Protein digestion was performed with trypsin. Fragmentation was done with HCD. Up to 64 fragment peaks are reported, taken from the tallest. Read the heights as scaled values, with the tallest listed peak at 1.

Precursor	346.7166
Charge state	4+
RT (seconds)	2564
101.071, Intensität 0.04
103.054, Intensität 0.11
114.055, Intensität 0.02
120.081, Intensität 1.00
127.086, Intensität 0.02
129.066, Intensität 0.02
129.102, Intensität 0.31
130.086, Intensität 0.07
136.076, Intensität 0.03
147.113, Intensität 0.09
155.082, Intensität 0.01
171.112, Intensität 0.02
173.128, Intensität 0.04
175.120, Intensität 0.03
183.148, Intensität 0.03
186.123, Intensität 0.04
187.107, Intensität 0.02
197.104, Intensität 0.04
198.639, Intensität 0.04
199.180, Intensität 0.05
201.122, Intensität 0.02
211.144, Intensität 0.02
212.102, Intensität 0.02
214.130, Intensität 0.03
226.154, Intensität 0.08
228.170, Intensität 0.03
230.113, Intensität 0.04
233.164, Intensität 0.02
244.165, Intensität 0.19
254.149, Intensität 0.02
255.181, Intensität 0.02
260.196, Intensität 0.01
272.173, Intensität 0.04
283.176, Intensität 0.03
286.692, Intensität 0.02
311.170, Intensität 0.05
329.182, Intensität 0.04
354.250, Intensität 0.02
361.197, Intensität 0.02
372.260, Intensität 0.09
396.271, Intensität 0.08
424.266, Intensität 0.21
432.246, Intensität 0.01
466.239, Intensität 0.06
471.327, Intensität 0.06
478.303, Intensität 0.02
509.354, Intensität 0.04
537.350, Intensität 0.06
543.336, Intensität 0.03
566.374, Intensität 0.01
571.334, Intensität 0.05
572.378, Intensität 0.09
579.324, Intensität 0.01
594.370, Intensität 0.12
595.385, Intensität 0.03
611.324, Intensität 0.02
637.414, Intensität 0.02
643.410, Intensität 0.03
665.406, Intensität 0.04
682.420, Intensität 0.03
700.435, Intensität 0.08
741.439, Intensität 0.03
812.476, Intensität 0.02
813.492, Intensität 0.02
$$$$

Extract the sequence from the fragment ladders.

Charge 4+ and m/z 346.7166 put the neutral mass of the precursor at 1382.837 Da.

y ladder (C-terminus first), start = water + proton (19.018):
y1 147.113: +128.095 = K
y2 244.165: +97.052 = P
y3 372.260: +128.095 = K
y4 471.327: +99.067 = V
y5 572.378: +101.051 = T
y6 643.410: +71.032 = A
y7 700.435: +57.025 = G
The gap from the last y ion to the whole peptide (MH+) is 683.41, which corresponds to a stretch of undetermined residues

b series, reading in from the N-terminus, initial value a proton (1.007):
b 361.197: +360.190 = a stretch of undetermined residues
b 571.334: +210.137 = a gap, perhaps L/I + P
b 741.439: +170.105 = a gap, perhaps A + V, or G + L/I
b 812.476: +71.037 = A

Joining the ladders at b 571.334 and y 700.435: 113.08 = L/I

So far the sequence reads [gap 360.190][gap 210.137]LGATVKPK, with masses in place of the unread parts. L stands for leucine or isoleucine, which have the same mass.

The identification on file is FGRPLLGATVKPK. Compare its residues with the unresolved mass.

360.190 Da is FGR, whose residues add up to 360.191.
210.137 Da is PL, whose residues add up to 210.137.
Whole peptide: calculated 1382.840 Da, measured 1382.837.

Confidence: confident
Assigned peaks: 147.113 y_1, 244.165 y_2, 372.260 y_3, 471.327 y_4, 572.378 y_5, 286.692 y_5²⁺, 643.410 y_6, 700.435 y_7, 361.197 b_3, 571.334 b_5, 741.439 b_7, 812.476 b_8, 129.102 y_1-H2O, 130.086 y_1-NH3, 226.154 y_2-H2O, 354.250 y_3-H2O, 682.420 y_7-H2O, 543.336 a_5, 101.071 int. GA-CO, 129.066 int. GA, 171.112 int. LG, 173.128 int. TV-CO, 183.148 int. PL-CO, 201.122 int. TV, 211.144 int. PL, 212.102 int. GAT-H2O, 214.130 int. GR, 228.170 int. VK, 230.113 int. GAT, 329.182 int. GATV, 424.266 int. GRPL, 120.081 immonium F